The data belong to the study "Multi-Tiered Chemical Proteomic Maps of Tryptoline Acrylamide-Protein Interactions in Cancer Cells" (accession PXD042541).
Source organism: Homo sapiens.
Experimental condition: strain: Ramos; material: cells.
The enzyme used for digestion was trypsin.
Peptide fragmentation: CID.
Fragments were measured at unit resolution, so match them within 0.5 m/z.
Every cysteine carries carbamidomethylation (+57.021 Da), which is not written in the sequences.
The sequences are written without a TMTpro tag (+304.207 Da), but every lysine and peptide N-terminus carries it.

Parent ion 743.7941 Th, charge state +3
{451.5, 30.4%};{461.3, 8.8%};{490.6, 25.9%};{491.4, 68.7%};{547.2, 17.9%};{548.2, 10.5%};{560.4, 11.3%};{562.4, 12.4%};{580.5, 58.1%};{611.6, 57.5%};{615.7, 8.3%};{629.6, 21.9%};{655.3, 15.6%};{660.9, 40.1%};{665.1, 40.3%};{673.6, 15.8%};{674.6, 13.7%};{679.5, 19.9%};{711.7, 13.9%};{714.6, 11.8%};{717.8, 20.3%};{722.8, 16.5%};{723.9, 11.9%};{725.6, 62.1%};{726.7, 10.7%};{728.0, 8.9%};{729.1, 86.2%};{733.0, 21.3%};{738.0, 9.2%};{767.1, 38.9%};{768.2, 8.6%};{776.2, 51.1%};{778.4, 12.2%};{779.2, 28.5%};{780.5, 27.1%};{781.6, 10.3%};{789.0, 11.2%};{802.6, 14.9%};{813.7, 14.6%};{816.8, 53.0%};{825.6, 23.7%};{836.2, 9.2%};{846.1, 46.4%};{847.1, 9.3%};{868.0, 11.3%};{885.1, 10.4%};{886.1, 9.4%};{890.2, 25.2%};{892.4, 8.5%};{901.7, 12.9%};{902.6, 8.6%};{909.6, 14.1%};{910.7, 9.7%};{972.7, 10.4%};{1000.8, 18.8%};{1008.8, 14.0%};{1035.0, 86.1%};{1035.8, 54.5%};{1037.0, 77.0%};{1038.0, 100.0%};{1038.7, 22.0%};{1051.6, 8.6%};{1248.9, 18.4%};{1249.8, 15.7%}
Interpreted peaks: y1 +K = 451.5 | y2 +E = 580.5 | y3 +V = 679.5 | y4 +T = 780.5 | y5 +E = 909.6 | y6 +V = 1008.8 | b3^2 +KLE = 490.6 | b4^2 +L = 547.2 | b5^2 +E = 611.6 | b6^2 +V = 660.9 | b7^2 +E = 725.6 | b8^2 +T = 776.2 | b9^2 +V = 825.6 | b10^2 +E = 890.2 | y2-H2O = 562.4 | b8-H2O^2 = 767.1 | y4 iso1 = 781.6 | y5 iso1 = 910.7
Rank 1: KLELEVETVEK, firm
Modified residues: only the fixed ones | Calculated mass: 2228.3449 Da | Precursor mass error: +7.0 ppm | Explained intensity: 33% | Backbone bonds with an ion: 8 of 10 | Order not shown by the fragments: K1-E3